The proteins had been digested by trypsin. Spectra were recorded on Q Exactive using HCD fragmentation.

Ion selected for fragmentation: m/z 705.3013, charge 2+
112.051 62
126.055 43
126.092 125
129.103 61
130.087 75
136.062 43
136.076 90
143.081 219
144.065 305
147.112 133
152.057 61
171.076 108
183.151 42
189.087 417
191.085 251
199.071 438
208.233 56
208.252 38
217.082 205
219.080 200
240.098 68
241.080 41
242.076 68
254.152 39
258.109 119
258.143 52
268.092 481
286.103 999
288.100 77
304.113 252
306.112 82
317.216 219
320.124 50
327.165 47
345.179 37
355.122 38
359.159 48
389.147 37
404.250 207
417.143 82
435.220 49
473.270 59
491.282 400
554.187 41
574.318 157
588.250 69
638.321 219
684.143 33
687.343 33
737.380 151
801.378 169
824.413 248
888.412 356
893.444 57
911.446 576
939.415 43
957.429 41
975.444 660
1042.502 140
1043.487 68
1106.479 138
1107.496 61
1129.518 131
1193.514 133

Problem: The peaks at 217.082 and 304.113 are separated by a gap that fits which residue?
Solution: They sit 87.031 apart, and that matches serine (S) (residue mass 87.032).

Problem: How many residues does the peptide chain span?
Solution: 12 residues.

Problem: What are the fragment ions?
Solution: 147.112 -> y1, 317.216 -> y2, 404.250 -> y3, 491.282 -> y4, 638.321 -> y5, 801.378 -> y6, 888.412 -> y7, 975.444 -> y8, 1106.479 -> y9, 1193.514 -> y10, 217.082 -> b2, 304.113 -> b3, 129.103 -> y1-H2O, 130.087 -> y1-NH3, 473.270 -> y4-H2O, 574.318 -> y5-CH4SO, 737.380 -> y6-CH4SO, 824.413 -> y7-CH4SO, 911.446 -> y8-CH4SO, 957.429 -> y8-H2O, 1129.518 -> y10-CH4SO, 588.250 -> y10-H2O^2, 199.071 -> b2-H2O, 286.103 -> b3-H2O, 417.143 -> b4-H2O, 189.087 -> a2, 191.085 -> int SM-CO, 219.080 -> int SM, 258.143 -> int SK[+42.0106], 288.100 -> int SMS-H2O, 306.112 -> int SMS, 327.165 -> int SSK[+42.0106]-H2O, 345.179 -> int SSK[+42.0106], 126.092 -> imm. K(ac)-NH3, 136.076 -> imm. Y

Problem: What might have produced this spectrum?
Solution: DTSMSSYM[+15.9949]SSK[+42.0106]K, 0.90

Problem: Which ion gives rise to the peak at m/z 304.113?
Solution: m/z 304.113 is identified as b3, representing the first 3 residues (DTS), charge 1+.

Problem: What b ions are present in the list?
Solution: b2 and b3.

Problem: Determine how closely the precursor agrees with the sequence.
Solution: A theoretical m/z of 705.2998 puts the error at +2.1 ppm.

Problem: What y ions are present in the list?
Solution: y1, y2, y3, y4, y5, y6, y7, y8, y9 and y10.